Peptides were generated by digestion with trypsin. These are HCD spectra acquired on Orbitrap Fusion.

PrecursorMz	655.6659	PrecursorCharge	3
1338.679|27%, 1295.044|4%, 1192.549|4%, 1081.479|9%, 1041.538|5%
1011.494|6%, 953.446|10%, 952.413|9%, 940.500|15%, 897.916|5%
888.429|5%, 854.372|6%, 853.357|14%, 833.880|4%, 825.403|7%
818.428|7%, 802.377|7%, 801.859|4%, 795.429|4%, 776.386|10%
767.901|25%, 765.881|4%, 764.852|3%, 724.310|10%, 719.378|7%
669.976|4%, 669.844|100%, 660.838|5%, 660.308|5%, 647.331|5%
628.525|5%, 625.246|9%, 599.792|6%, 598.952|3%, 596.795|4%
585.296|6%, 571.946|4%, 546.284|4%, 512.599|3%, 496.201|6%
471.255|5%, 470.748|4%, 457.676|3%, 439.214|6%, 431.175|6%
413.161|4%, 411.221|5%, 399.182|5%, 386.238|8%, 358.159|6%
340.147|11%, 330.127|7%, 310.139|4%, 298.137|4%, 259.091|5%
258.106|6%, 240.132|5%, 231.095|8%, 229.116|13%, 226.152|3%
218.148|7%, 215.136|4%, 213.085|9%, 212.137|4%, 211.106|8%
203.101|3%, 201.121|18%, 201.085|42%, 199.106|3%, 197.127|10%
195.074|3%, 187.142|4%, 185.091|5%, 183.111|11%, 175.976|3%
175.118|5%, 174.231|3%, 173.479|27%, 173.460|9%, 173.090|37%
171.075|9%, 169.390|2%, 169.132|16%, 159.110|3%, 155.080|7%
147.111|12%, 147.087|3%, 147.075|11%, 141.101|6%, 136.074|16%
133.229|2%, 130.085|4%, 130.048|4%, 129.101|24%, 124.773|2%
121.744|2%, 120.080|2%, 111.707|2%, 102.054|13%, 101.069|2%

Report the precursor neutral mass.
1963.976 Da, from (m/z − 1.00728) × 3.

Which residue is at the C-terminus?
K (lysine).

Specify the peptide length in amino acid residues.
It has 19 residues.

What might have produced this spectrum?
AEETPVPAETPKAEEPAAK
ID confidence: confident, 99%

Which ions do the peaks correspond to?
imm(E) 102.054
y1-H2O+ 129.101
y1-NH3+ 130.085
y1+ 147.111
a2+ 173.090
b2+ 201.085
y2-NH3+ 201.121
y2+ 218.148
int(PAA) 240.132
int(PAE) 298.137
b3+ 330.127
y4+ 386.238
int(PAET) 399.182
b4-H2O+ 413.161
b4+ 431.175
y13-H2O++ 660.838
y13++ 669.844
y14++ 719.378
y15++ 767.901
y16++ 818.428
y9+ 940.500
y13+ 1338.679

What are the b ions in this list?
b2, b3 and b4.

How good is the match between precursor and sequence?
The m/z should be 655.6652 in theory, so the error is +1.0 ppm.

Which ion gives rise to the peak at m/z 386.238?
Ion y4+ is the peak at m/z 386.238: the last 4 residues (PAAK), charge 1+.